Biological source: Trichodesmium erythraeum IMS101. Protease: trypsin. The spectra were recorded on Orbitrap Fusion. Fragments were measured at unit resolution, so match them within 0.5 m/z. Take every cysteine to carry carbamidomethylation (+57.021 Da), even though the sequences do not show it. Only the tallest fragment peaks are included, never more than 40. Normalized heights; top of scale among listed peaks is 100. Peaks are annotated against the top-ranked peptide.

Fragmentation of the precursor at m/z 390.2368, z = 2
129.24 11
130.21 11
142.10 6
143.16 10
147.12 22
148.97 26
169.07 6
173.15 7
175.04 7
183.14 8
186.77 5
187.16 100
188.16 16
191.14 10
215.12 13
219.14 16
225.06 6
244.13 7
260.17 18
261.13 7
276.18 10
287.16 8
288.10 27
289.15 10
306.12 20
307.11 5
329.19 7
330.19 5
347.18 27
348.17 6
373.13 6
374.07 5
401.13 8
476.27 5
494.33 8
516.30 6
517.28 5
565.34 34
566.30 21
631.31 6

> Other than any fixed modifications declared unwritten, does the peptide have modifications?
No, none to report.

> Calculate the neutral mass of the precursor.
The value is 778.459 Da, the product of (m/z − 1.00728) and 2.

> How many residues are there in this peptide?
7 amino acid residues.

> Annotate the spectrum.
y1+ = 147.12; y2+ = 260.17; y3+ = 347.18; y4+ = 494.33; y5+ = 565.34; b2+ = 215.12; y3-H2O+ = 329.19; y4-H2O+ = 476.27; a2+ = 187.16

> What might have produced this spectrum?
1. TLAFSLK, very strong

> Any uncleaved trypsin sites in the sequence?
Zero.

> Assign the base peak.
m/z 187.16 is labelled a2+, which refers to the first 2 residues (TL), charge 1+, minus CO.

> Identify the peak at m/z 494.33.
m/z 494.33 represents y4+, namely the last 4 residues (FSLK), charge 1+.

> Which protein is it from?
Glycogen debranching enzyme GlgX (Tery_1895, Q114C4), residues 624 to 630.